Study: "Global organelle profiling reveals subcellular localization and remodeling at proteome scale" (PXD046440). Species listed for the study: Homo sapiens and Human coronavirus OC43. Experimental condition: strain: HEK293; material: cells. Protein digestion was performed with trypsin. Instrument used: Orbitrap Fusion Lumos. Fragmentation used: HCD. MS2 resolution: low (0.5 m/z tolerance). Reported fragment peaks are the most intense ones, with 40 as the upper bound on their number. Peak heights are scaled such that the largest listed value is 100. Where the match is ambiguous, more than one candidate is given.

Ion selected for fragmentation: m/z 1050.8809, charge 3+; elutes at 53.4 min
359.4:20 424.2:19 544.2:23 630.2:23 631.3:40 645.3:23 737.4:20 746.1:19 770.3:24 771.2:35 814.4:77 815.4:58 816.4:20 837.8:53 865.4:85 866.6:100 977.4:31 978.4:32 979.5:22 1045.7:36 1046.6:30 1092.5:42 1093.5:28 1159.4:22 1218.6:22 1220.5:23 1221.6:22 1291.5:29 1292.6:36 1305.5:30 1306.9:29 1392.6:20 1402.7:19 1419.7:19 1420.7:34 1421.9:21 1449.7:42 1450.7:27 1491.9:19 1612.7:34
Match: RPVVGAVSVPELTNAQLQAQDYPSPNIMR
Confidence: fairly high
Lower-ranked matches: none found
Precursor error: -2.6 ppm
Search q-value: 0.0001
Protein: Tyrosine-protein phosphatase non-receptor type 21 (PTPN21, Q16825)
Position in protein: 531-559
Organism: Homo sapiens
Measured neutral mass: 3149.621 Da
Residues the ladder does not order: R1-P2, V3-V9, P10-A15, Q16-L17, P25-R29
Labelled peaks: 630.2 (y5); 359.4 (y6^2); 814.4 (y7); 977.4 (y8); 1092.5 (y9); 1220.5 (y10); 1291.5 (y11); 1419.7 (y12); 1449.7 (y27^2); 865.4 (b9); 746.1 (b15^2); 424.2 (a4 or b9-H2O^2); 737.4 (b15-NH3^2 or b15-H2O^2); 866.6 (b17^2 or y15^2); 1402.7 (b14-NH3 or y12-NH3); 1093.5 (y9+i); 1221.6 (y10+i)